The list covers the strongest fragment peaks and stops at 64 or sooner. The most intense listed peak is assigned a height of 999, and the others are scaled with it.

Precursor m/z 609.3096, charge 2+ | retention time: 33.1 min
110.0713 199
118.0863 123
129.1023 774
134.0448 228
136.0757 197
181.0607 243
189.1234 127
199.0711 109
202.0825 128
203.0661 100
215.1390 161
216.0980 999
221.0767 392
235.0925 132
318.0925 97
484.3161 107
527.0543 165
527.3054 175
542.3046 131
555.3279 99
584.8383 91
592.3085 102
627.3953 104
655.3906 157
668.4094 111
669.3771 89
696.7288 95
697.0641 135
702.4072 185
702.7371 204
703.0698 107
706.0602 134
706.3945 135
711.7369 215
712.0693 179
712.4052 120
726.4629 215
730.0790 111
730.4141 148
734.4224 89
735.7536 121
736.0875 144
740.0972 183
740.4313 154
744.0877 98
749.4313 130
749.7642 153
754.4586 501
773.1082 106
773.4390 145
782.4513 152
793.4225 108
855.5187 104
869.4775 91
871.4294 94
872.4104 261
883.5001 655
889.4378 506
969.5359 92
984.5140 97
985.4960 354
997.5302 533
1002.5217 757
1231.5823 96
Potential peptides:
- SQIGRIVENSD - very high, 99%
PTMs: none
Molecular formula: C49H84N16O20
Explained intensity: 45%
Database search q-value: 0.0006
Source protein: 26S proteasome non-ATPase regulatory subunit 5 (PSMD5, Q16401)
Protein positions: 105-115
Taxon: Homo sapiens
Neutral mass: 1216.605 Da
Residues the ladder does not order: S1-Q2, G4-R5
Fragment assignments: [(134.0448, "y1"), (199.0711, "b2-NH3"), (202.0825, "NS internal"), (203.0661, "y2-H2O"), (216.0980, "b2"), (221.0767, "y2"), (318.0925, "y3-NH3"), (542.3046, "b5"), (627.3953, "a6"), (655.3906, "b6"), (726.4629, "a7"), (754.4586, "b7"), (871.4294, "y8-H2O"), (872.4104, "y8-NH3"), (883.5001, "b8"), (889.4378, "y8"), (984.5140, "y9-H2O"), (985.4960, "y9-NH3"), (1002.5217, "y9")]

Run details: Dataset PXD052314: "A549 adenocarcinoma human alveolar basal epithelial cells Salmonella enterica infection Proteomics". Species listed for the study: Escherichia coli and Homo sapiens. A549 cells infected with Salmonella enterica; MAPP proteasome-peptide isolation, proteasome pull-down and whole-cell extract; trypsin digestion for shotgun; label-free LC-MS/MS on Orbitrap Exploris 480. No protease was used to prepare these peptides. MS instrument: Orbitrap Exploris 480 | fragmentation: HCD.